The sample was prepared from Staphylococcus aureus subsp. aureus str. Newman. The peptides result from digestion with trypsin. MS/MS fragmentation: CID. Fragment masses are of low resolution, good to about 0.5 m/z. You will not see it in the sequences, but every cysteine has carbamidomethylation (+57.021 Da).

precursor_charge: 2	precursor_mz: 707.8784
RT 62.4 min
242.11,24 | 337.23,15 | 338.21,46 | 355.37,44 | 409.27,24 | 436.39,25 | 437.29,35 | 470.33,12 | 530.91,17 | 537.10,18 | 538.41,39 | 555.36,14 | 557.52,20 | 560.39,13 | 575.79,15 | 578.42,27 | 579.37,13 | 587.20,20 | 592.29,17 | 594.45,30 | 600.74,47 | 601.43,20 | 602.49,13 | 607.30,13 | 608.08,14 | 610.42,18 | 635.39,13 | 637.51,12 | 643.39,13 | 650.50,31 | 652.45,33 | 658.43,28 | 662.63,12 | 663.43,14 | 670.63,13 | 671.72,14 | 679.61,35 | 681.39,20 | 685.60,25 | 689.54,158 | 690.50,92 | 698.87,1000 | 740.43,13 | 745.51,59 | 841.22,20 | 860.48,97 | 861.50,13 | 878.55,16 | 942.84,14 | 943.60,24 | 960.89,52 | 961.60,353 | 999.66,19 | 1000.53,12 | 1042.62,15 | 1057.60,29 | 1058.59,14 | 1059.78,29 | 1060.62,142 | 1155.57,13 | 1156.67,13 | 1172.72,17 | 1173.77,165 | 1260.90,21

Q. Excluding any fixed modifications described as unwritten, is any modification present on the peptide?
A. Yes, it is modified: a heavy SILAC label on K13.

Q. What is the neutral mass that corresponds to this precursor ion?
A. 1413.742 Da, i.e. (m/z − 1.00728) × 2.

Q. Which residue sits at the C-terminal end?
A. Residue: lysine (K).

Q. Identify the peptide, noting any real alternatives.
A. QIIVTDSTSDLSK(+8.01)
Match probability: 0.99

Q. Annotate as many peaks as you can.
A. 338.21 is b3-17 | 436.39 is b4-18 | 437.29 is b4-17 | 538.41 is b5-17 | 578.42 is y11-18^2 | 652.45 is b6-18 | 658.43 is y6 | 698.87 is prec-18^2 | 745.51 is y7 | 860.48 is y8 | 861.50 is y8 M+1 | 943.60 is y9-18 | 961.60 is y9 | 1060.62 is y10 or b10 | 1173.77 is y11 or b11 | 1260.90 is b12

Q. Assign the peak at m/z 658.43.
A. Ion y6 is the peak at m/z 658.43: the last 6 residues (TSDLSK), charge 1+.